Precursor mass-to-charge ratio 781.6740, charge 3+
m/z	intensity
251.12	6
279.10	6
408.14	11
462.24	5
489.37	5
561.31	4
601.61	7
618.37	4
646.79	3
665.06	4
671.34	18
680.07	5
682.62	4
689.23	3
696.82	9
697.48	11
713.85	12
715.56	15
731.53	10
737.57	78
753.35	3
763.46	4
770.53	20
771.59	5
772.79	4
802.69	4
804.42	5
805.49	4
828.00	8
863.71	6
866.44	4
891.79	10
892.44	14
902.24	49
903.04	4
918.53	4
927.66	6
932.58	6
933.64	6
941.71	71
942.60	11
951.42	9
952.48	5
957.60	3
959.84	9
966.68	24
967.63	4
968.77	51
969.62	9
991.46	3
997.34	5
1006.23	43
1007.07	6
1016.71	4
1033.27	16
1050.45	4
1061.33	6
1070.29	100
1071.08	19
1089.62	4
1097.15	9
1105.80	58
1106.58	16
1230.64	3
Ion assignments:
462.24 y4
561.31 y5
689.23 y6
804.42 y7
951.42 y8
1050.45 y9
968.77 y16^2
1033.27 y17^2
279.10 b2
408.14 b3
618.37 b5
918.53 b7
696.82 b11^2
770.53 b12^2
828.00 b13^2
891.79 b14^2
941.71 b15^2
1006.23 b16^2
1070.29 b17^2
1105.80 b18^2
671.34 y6-H2O
251.12 a2
952.48 y8 iso1
Call: DYEPLYHPDYVFDQVEQAD (prob. 0.99)
Chemical formula: C107H143N23O37
Calculated mass: 2342.0015 Da
Precursor mass error: -0.6 ppm
Share of listed intensity explained: 54%
Cleavages seen: 13 of 18
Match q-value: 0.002

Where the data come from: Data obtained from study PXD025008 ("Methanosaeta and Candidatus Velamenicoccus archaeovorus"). Sample details: run type: fraction series; organism: Methanosaeta and Candidatus Velamenicoccus archaeovorus (enrichment culture); material: cells; medium: methanogenic medium with limonene as carbon source; fraction: gel slice 10. The sample was digested using trypsin. Fragmentation by CID; spectra measured on LTQ Orbitrap Velos. Low-resolution MS/MS; allow 0.5 m/z on fragment masses.